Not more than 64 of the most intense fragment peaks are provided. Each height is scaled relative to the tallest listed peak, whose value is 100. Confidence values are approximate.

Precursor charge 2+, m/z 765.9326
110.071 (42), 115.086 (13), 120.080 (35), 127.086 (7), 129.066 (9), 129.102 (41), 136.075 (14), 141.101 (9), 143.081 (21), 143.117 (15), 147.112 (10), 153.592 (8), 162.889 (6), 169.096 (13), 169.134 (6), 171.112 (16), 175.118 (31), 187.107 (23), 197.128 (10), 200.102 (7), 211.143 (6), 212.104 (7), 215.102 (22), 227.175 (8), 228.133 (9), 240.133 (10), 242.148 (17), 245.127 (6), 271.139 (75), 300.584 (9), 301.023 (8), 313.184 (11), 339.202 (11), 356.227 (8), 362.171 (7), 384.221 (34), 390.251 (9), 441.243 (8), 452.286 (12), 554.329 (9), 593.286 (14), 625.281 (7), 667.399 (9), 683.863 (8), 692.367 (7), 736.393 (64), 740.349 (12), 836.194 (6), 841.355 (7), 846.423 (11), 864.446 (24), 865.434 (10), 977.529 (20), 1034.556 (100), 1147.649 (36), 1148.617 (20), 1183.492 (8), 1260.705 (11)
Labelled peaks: a2 (115.086), immonium Y (136.075), b2 (143.081), internal LG-CO (143.117), internal LG (171.112), y1 (175.118), internal AQ (200.102), internal LL (227.175), internal QL (242.148), y2-NH3 (245.127), b3 (271.139), internal AQL (313.184), internal LQP (339.202), a4 (356.227), internal PTY (362.171), b4 (384.221), b6 (554.329), b7 (667.399), y6 (736.393), y7 (864.446), y8 (977.529), y9 (1034.556), y10 (1147.649), y11 (1260.705)
ID: AAQLLGLQPTYLSR - 0.99
Molecular formula: C69H115N19O20
Error: -3.9 ppm
Intensity explained: 57%
Backbone bonds with an ion: 8 of 13
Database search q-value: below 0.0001
Source protein: Acetoacetate metabolism regulatory protein AtoC (atoC, A0A0K2GID8)
Protein's organism: Nitrospira moscoviensis
Stretches of unproven order: P9-S13

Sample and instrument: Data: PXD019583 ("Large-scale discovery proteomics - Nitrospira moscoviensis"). The sample was sourced from Nitrospira moscoviensis. Conditions of this sample: run type: fraction series; strain: M-1; genome: NZ_CP011801.1; material: cells; medium: NOB mineral salts medium with nitrite; setting: membrane bioreactor, steady state; extract: soluble protein fraction, high pH reversed-phase fractionated; fraction: high pH fraction 6. The digestion used trypsin. What were the spectra measured on? Q Exactive.